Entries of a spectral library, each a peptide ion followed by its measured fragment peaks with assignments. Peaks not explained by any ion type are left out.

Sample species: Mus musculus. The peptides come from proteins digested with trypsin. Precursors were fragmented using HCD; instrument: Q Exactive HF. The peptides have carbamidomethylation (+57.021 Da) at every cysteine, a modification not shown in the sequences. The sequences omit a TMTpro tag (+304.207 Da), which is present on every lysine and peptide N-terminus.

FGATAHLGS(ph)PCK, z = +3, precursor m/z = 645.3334
120.081; 57 [imm. F] | 251.150; 77 [HL internal] | 305.215; 298 [cleaved tag] | 354.705; 89 [y3++] | 424.288; 63 [a1]
445.246; 278 [b6++] | 451.320; 551 [y1] | 452.283; 130 [b1] | 509.304; 93 [b2] | 552.347; 65 [a3]
564.810; 73 [b9-H3PO4++] | 580.341; 230 [b3] | 611.352; 133 [y2] | 653.394; 69 [a4] | 663.379; 161 [b4-H2O]
681.390; 479 [b4] | 708.403; 426 [y3] | 724.433; 145 [a5] | 734.416; 296 [b5-H2O] | 752.427; 1000 [b5]
777.424; 70 [y4-H3PO4] | 834.447; 314 [y5-H3PO4] | 861.489; 57 [a6] | 889.486; 98 [b6]
Confidence in the match: almost certain

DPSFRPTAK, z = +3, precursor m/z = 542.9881
120.081; 187 [imm. F] | 305.214; 243 [cleaved tag] | 420.242; 1000 [b1] | 451.321; 294 [y1] | 488.262; 231 [PSFR internal]
522.357; 72 [y2] | 595.354; 78 [y8-H2O++] | 604.327; 101 [b3] | 604.360; 808 [y8++] | 720.458; 220 [y4]
Confidence in the match: almost certain